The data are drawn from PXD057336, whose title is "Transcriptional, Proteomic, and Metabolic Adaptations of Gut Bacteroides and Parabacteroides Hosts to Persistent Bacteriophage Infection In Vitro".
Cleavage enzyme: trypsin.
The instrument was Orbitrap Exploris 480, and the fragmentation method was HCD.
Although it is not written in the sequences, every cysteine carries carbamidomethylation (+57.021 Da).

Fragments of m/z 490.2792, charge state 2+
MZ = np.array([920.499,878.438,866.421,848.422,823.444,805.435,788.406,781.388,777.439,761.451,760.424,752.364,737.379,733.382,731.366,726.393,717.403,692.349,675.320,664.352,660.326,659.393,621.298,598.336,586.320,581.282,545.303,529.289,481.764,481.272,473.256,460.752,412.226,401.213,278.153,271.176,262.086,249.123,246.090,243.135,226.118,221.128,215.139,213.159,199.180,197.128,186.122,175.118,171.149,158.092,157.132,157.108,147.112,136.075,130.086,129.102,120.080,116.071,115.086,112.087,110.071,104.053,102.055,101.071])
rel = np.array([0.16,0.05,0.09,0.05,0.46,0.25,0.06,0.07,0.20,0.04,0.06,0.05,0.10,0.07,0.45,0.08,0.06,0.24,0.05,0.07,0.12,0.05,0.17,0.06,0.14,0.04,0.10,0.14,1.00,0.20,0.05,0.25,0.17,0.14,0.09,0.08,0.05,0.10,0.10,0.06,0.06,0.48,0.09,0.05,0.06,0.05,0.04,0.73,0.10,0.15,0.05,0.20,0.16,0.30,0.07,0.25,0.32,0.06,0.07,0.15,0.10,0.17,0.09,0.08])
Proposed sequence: RPQFYLR
Reliability: 50%
Lower-ranked matches: RPQFYIR (confidence 50%)
Precursor neutral mass: 978.544 Da
What each peak is, assuming the first: [(101.071, "immonium Q"), (112.087, "immonium R-NH3"), (120.080, "immonium F"), (136.075, "immonium Y"), (157.108, "y1-H2O"), (158.092, "y1-NH3"), (175.118, "y1"), (226.118, "PQ internal"), (271.176, "y2-NH3"), (412.226, "y6^2+"), (481.272, "precursor-H2O^2+"), (481.764, "precursor-NH3^2+"), (529.289, "b4"), (598.336, "y4"), (664.352, "a5"), (675.320, "b5-NH3"), (692.349, "b5"), (726.393, "y5"), (777.439, "a6"), (788.406, "b6-NH3"), (805.435, "b6"), (823.444, "y6")]